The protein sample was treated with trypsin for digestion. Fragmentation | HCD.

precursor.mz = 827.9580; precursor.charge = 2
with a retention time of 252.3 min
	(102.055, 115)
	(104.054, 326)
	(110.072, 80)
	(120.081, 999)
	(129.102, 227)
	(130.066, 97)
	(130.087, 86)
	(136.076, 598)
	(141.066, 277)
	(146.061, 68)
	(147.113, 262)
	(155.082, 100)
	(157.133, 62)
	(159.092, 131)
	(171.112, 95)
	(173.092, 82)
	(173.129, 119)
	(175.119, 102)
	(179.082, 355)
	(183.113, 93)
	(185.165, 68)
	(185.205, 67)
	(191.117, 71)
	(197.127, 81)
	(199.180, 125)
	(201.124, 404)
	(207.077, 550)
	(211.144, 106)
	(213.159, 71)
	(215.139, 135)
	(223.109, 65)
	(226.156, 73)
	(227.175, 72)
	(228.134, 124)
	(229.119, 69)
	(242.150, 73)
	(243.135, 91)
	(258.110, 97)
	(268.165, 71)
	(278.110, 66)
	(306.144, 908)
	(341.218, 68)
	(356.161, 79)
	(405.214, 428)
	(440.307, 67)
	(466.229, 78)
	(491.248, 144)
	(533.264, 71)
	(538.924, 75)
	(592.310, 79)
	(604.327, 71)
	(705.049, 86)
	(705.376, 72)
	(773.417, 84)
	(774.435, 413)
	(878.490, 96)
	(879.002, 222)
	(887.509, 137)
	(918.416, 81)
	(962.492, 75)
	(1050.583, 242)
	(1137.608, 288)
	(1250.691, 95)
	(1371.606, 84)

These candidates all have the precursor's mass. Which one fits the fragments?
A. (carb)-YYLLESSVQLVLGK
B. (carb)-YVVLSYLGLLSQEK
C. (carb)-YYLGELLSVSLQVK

The answer is (carb)-YVVLSYLGLLSQEK, option B.

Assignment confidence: very high
Explained peaks: y1 (147.11), y4 (491.25), y5 (604.33), y7 (774.44), y8 (887.51), y9 (1050.58), y10 (1137.61), y11 (1250.69), b1 (207.08), b2 (306.14), b3 (405.21), y1-H2O (129.10), y1-NH3 (130.09), a1 (179.08), int(LG) (171.11), int(LS-CO) (173.13), int(LS-H2O) (183.11), int(VL-CO) (185.17), int(LL-CO) (199.18), int(LS) (201.12), int(VL) (213.16), int(LL) (227.18), int(QE) (258.11), E immonium (102.06), Y immonium (136.08)